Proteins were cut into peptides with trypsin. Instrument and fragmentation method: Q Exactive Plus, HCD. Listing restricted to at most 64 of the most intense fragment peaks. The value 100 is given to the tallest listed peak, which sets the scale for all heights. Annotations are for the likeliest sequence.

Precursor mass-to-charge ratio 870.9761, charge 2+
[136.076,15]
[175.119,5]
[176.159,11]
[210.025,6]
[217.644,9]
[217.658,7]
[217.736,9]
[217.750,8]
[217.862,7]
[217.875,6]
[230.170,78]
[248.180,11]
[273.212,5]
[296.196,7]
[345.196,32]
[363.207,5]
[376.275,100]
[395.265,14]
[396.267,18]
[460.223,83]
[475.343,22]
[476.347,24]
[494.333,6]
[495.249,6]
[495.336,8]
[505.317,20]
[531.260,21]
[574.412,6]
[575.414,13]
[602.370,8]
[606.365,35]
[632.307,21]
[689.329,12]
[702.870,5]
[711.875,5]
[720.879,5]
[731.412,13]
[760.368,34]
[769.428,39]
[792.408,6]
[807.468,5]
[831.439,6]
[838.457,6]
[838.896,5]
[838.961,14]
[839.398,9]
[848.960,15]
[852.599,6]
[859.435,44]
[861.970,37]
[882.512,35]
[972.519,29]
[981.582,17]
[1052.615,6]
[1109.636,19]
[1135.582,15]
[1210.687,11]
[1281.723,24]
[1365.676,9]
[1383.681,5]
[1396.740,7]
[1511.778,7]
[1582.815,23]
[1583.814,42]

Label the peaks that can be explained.
136.076 -> immonium Y | 230.170 -> tag ion | 345.196 -> b1 | 376.275 -> y1 | 460.223 -> b2 | 505.317 -> y2 | 531.260 -> b3 | 606.365 -> y3 | 632.307 -> b4 | 689.329 -> b5 | 760.368 -> b6 | 769.428 -> y4 | 831.439 -> a7 | 859.435 -> b7 | 861.970 -> p-H2O++ | 882.512 -> y5 | 972.519 -> b8 | 981.582 -> y6 | 1052.615 -> y7 | 1109.636 -> y8 | 1135.582 -> b9 | 1210.687 -> y9 | 1281.723 -> y10 | 1365.676 -> b11 | 1396.740 -> y11

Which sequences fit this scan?
(+229.16)-DDATGAVLYTEK(+229.16)
Estimated confidence: 0.99

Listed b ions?
b1, b2, b3, b4, b5, b6, b7, b8, b9 and b11.

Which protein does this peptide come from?
Formate dehydrogenase (DQK91_15335, A0A6P1ZEJ8), residues 97 to 108.